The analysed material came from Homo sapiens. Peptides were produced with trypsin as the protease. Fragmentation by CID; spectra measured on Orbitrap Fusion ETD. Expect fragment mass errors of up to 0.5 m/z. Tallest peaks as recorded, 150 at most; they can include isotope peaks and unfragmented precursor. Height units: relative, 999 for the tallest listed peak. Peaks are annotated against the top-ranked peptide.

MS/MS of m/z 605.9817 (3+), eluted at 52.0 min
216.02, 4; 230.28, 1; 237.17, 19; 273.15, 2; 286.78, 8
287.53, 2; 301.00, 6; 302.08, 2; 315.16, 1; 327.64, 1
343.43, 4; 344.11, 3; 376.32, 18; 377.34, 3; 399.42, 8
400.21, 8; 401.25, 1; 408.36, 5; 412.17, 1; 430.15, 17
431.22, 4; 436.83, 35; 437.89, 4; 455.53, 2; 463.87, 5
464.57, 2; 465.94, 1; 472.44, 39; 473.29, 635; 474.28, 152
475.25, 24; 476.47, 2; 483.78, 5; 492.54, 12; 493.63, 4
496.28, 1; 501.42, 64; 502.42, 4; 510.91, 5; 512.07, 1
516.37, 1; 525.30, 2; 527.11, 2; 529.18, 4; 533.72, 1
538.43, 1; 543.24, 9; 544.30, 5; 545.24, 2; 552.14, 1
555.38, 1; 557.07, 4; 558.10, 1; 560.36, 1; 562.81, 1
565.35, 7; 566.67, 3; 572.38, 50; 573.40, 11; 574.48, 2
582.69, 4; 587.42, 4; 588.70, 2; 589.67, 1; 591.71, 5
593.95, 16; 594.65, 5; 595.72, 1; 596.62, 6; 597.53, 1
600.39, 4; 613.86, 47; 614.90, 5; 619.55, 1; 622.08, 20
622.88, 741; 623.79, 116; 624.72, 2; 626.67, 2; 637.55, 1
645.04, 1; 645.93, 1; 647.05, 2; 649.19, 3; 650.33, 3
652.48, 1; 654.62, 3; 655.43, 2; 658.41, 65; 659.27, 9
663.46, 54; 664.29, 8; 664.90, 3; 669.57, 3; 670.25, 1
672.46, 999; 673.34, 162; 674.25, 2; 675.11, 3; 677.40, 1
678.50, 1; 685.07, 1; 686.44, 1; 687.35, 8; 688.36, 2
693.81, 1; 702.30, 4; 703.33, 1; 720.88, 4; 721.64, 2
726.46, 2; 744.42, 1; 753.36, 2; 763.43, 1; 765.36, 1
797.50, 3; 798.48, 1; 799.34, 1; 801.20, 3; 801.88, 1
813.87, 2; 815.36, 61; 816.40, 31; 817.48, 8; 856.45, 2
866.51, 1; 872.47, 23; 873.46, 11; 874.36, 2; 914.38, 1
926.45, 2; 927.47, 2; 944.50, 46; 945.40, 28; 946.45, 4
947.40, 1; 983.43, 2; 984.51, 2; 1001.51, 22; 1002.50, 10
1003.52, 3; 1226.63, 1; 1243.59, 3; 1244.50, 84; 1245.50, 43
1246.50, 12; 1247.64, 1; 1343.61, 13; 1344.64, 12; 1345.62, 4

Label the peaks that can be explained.
672.46 -> b_10++ | 622.88 -> b_9++ | 473.29 -> y_2 | 474.28 -> y_2 13C | 1244.50 -> b_9 | 663.46 -> b_10-H2O++ | 572.38 -> y_3 | 613.86 -> b_9-H2O++ | 944.50 -> b_7 | 1245.50 -> b_9 13C | 436.83 -> y_5++ | 945.40 -> b_7 13C | 872.47 -> y_5 | 573.40 -> y_3 13C | 873.46 -> y_5 13C

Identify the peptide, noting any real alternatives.
1) (tmt)-AELGSQEGY(ph)VPK(tmt)	firm, 99%

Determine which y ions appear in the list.
y2, y3 and y5.

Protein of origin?
GRB2-related adapter protein 2 (GRAP2, O75791), residues 37 to 48.

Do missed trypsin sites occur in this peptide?
No missed cleavages.